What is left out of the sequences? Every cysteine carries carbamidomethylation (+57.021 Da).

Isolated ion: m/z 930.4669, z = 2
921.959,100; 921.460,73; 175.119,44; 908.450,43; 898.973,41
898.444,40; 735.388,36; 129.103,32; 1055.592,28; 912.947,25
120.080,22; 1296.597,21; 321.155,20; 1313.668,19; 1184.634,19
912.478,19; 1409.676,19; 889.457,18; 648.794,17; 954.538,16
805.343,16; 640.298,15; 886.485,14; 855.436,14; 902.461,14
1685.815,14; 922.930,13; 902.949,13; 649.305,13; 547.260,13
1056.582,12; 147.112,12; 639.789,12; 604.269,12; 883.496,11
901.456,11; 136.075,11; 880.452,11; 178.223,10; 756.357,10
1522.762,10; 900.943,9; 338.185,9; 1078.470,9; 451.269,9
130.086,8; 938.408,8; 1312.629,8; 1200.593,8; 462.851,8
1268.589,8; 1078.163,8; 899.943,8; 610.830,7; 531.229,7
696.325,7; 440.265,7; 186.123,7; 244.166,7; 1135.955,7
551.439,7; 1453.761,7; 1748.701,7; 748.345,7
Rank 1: GGFEREETATFALLYR 0.99
Modified residues: none
Share of listed intensity explained: 53%
Neutral mass: 1858.919 Da
Order not shown by the fragments: G1-E4, F11-A12
Ions assigned:
  175.12 y1
  338.19 y2
  451.27 y3
  883.50 y7
  954.54 y8
  1055.59 y9
  1184.63 y10
  1313.67 y11
  735.39 y12^2
  547.26 b5
  805.34 b7
  1078.47 b10
  1296.60 b12
  648.79 b12^2
  1409.68 b13
  1522.76 b14
  1685.82 b15
  321.16 y2-NH3
  531.23 b10-NH3^2
  604.27 b11-H2O^2
  639.79 b12-H2O^2
  696.33 b13-H2O^2
  1268.59 a12
  921.46 parent-H2O^2
  921.96 parent-NH3^2
  120.08 F immonium
  136.08 Y immonium

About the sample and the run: Conditions of this sample: run type: standard. Fragmentation: HCD. Source: synthetic peptides.